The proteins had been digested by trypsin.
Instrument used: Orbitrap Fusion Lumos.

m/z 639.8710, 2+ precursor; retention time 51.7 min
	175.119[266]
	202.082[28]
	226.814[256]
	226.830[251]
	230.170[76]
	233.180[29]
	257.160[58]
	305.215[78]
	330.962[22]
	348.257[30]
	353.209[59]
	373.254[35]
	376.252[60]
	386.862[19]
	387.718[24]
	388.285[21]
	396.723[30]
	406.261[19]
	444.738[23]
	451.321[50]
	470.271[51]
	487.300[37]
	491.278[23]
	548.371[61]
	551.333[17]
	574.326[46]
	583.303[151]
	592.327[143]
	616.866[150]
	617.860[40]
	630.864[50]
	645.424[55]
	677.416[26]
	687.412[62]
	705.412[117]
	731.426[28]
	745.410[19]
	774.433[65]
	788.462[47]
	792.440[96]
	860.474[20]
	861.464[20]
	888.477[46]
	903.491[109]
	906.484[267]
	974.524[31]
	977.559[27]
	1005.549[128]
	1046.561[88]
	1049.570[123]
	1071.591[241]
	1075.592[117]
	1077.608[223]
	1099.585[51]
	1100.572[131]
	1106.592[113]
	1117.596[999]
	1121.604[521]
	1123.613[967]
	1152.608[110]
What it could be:
1. [+304.2071]-AS[+27.9949]TISNVVR (confidence 0.90)
Modified residues: a TMTpro tag on the N-terminus and formylation on S2
Elemental formula: C48[13C]7H96N14[15N]2O18
Calculated monoisotopic mass: 1277.7264 Da
Share of listed intensity explained: 27%
Backbone bonds with an ion: 8 of 8
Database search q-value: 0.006
Order taken from the database: none
Fragment assignments:
y1: 175.12
y3: 373.25
y4: 487.30
y5: 574.33
y6: 687.41
y7: 788.46
y8: 903.49
b1: 376.25
b2: 491.28
b3: 592.33
b4: 705.41
b5: 792.44
b6: 906.48
b7: 1005.55
y2-NH3: 257.16
y4-NH3: 470.27
b5-H2O: 774.43
b6-H2O: 888.48
a1: 348.26
a4: 677.42
a7: 977.56
precursor-H2O++: 630.86
whole tag: 305.22